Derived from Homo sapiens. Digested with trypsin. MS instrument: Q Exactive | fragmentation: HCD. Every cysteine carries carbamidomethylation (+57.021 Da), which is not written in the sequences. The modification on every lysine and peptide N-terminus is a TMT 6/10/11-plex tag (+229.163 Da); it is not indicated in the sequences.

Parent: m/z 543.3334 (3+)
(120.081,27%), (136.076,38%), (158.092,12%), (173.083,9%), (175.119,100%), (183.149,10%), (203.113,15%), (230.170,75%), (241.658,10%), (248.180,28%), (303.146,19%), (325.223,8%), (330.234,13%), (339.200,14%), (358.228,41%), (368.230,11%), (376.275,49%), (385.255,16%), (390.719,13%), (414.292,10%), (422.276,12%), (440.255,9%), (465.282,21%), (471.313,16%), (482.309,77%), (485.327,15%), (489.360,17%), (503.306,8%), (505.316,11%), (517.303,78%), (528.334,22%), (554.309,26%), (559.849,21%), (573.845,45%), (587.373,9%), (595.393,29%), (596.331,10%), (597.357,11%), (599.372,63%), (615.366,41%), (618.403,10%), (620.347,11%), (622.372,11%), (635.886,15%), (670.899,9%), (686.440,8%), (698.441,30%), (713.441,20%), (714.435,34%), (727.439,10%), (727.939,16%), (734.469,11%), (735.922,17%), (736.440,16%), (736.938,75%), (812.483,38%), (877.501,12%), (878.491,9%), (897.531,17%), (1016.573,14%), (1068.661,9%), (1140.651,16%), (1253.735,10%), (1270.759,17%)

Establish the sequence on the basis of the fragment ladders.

Precursor m/z = 543.3334, charge = 3+, neutral mass = 1626.978 Da.

y ladder from the C-terminus, baseline water + proton = 19.018:
y1 175.119: +156.101 = R
y3 385.255: +210.136 = a gap, perhaps L/I + P
y4 482.309: +97.054 = P
y5 595.393: +113.084 = L/I
y? 1270.759: +675.366 = an unread stretch
Subtract the last y ion from the whole peptide (MH+): 357.23 = Q with the terminal +229.16

b-ion ladder, read starting at the N-terminus, from a single proton (1.007):
b1 358.228: +357.221 = Q with the terminal +229.16
b2 471.313: +113.085 = L/I
b3 528.334: +57.021 = G
b4 615.366: +87.032 = S
b5 714.435: +99.069 = V
b6 877.501: +163.066 = Y

b 877.501 plus y 595.393 differs from the neutral mass plus two protons by 156.10 = R

These singly charged ions give only part of the sequence: QLGSVYRLP(210.136 Da)R. Mass does not tell L from I, so L stands for either.

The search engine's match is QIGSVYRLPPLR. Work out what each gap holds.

210.136 Da is PL, whose residues add up to 210.137.
The peptide's calculated mass is 1626.977 Da.

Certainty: 0.99
Peaks accounted for: 136.076 (immonium Y), 158.092 (y1-NH3), 175.119 (y1), 230.170 (whole tag), 241.658 (y4^2), 330.234 (a1), 358.228 (b1), 368.230 (y3-NH3), 385.255 (y3), 465.282 (y4-NH3), 471.313 (b2), 482.309 (y4), 517.303 (b7^2), 528.334 (b3), 573.845 (b8^2), 587.373 (a4), 595.393 (y5), 597.357 (b4-H2O), 615.366 (b4), 622.372 (b9^2), 635.886 (y11^2), 670.899 (b10^2), 686.440 (a5), 714.435 (b5), 727.439 (b11^2), 727.939 (b11^2 M+1), 734.469 (y6-NH3), 877.501 (b6), 897.531 (y7-NH3), 1016.573 (b7-NH3), 1140.651 (y10-NH3), 1253.735 (y11-NH3), 1270.759 (y11)